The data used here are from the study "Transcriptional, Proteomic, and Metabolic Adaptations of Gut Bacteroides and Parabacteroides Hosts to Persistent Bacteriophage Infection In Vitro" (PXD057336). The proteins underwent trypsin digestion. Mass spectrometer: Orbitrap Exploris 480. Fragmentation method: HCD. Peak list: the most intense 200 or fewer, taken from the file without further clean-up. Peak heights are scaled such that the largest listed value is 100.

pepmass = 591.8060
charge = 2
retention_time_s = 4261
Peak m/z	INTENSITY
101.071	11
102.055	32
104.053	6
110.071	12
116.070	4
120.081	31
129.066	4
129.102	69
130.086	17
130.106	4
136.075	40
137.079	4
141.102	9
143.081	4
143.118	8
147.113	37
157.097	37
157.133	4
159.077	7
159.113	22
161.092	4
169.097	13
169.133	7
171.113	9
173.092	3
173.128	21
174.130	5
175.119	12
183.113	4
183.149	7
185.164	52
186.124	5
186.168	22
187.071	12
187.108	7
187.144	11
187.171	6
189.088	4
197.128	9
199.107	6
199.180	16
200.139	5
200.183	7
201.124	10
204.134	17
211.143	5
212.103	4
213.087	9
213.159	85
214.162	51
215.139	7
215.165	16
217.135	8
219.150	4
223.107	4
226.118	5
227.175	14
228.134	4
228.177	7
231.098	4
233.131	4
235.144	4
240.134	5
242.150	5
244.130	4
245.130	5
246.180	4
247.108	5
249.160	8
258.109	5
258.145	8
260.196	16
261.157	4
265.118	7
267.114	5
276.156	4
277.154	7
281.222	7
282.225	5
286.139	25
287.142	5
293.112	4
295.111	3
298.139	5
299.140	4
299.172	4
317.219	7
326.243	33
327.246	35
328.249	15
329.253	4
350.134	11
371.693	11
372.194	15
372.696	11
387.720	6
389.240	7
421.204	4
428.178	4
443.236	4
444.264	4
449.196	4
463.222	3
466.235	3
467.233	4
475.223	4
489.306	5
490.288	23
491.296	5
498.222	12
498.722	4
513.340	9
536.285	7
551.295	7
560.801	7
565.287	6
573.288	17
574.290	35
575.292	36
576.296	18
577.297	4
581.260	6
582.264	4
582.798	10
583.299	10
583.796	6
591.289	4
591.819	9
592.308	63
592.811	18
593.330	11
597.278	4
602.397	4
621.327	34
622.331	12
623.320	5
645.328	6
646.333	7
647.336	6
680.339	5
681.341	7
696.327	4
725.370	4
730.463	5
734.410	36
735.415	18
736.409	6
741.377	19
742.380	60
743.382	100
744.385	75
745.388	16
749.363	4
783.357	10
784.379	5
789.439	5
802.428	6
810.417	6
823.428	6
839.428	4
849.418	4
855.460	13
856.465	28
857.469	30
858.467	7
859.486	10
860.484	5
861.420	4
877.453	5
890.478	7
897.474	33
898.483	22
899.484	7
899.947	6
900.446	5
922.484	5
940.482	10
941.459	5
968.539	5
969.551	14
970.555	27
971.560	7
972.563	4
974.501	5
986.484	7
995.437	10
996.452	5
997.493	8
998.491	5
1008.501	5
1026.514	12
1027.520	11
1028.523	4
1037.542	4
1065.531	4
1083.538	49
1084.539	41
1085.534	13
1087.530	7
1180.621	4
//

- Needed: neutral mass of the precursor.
  1181.597 Da, i.e. (m/z − 1.00728) × 2.

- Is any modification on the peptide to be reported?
  Nope.

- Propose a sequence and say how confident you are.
  VGEYLMTELK
Confidence: 99%

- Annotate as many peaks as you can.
  147.113 -> y1+ | 260.196 -> y2+ | 389.240 -> y3+ | 490.288 -> y4+ | 621.327 -> y5+ | 734.410 -> y6+ | 897.474 -> y7+ | 1026.514 -> y8+ | 1083.538 -> y9+ | 157.097 -> b2+ | 286.139 -> b3+ | 130.086 -> y1-NH3+ | 1008.501 -> y8-H2O+ | 1065.531 -> y9-H2O+ | 129.102 -> a2+ | 258.145 -> a3+ | 582.798 -> parent-H2O++ | 350.134 -> internal-GEY | 475.223 -> internal-LMTE | 102.055 -> imm(E) | 104.053 -> imm(M) | 136.075 -> imm(Y) | 130.106 -> a2+ iso1 | 137.079 -> imm(Y) iso1 | 287.142 -> b3+ iso1 | 583.299 -> parent-H2O++ iso1 | 583.796 -> parent-H2O++ iso2 | 622.331 -> y5+ iso1 | 735.415 -> y6+ iso1 | 898.483 -> y7+ iso1 | 899.484 -> y7+ iso2 | 1027.520 -> y8+ iso1 | 1028.523 -> y8+ iso2 | 1084.539 -> y9+ iso1 | 1085.534 -> y9+ iso2